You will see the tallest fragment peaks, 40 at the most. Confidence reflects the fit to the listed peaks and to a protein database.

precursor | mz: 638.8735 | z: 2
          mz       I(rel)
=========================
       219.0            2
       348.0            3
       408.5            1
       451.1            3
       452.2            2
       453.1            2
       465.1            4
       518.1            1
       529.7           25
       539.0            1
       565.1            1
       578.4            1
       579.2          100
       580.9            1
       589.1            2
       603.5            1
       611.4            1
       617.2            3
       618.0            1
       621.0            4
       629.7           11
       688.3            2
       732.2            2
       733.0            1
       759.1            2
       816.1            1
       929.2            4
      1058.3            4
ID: [TMTpro]-ALQAAGLEVT, probability 90%
Mods: a TMTpro tag on the N-terminus
Chemical formula: C50[13C]7H98N12[15N]2O18
Theoretical neutral mass: 1275.7359 Da
Explained intensity: 14%
Bond coverage: 4 of 9
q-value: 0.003
Precursor neutral mass: 1275.732 Da
Specificity: one end was not made by the enzyme
Order not shown by the fragments: A1-Q3, G6-L7, V9-T10
Fragment assignments: 617.2 b3, 618.0 b3 isotope, 629.7 p-H2O 2+, 759.1 b5, 929.2 b7, 1058.3 b8

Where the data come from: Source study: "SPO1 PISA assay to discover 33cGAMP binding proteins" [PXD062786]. The sample was obtained from Bacillus phage SPO1. Sample details: material: phage-infected cell lysate; extract: soluble protein after heat treatment (PISA); multiplexed conditions: buffer control, 3′3′-cGAMP 200 µM, 3′3′-cGG 200 µM; heat gradient 48–58 °C. Proteins were digested with trypsin. Spectra were recorded on Orbitrap Eclipse using CID fragmentation. Low-resolution MS/MS; allow 0.5 m/z on fragment masses.